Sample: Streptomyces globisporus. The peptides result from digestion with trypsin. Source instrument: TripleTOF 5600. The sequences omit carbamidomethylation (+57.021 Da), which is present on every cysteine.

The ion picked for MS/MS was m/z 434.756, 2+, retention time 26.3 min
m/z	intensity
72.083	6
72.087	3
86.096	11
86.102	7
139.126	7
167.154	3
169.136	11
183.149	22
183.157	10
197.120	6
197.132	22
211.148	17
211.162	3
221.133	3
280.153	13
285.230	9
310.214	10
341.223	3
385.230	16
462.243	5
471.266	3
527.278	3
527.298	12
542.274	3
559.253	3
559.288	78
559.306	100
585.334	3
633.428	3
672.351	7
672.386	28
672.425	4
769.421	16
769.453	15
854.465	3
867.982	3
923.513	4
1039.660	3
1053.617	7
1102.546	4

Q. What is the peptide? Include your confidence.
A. VPIPWTR
ID confidence: secure
Competing matches: none close

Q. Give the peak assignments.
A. 72.083 is V immonium | 86.096 is L/I immonium | 169.136 is a2 | 197.132 is b2 | 280.153 is y4(2+) | 310.214 is b3 | 462.243 is y3 | 542.274 is y4-NH3 | 559.306 is y4 | 672.386 is y5 | 769.421 is y6

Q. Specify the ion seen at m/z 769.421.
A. Peak at m/z 769.421, assigned y6: the last 6 residues (PIPWTR), charge 1+.

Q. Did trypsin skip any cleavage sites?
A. Missed sites: 0.

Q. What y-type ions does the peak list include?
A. y3, y4, y5 and y6.

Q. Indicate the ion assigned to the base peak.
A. That peak, m/z 559.306, is y4: the last 4 residues (PWTR), charge 1+.